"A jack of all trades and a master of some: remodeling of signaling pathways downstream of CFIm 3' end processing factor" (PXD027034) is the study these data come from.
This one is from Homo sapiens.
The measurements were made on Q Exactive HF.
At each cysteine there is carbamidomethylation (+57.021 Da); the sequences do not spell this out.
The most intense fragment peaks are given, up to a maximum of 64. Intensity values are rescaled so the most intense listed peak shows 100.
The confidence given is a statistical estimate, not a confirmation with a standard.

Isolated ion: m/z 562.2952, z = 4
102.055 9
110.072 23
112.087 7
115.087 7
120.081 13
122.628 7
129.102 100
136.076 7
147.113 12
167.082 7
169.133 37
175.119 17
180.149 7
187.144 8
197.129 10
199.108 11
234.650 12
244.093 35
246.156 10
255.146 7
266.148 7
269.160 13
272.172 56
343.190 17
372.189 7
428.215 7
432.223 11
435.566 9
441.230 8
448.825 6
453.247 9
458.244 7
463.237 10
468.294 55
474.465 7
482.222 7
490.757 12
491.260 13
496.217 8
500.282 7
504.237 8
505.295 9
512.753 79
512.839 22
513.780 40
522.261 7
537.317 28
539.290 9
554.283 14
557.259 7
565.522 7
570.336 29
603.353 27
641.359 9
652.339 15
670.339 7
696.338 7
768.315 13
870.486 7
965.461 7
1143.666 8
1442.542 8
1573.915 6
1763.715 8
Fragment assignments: -
Match: unknown
Neutral mass: 2245.152 Da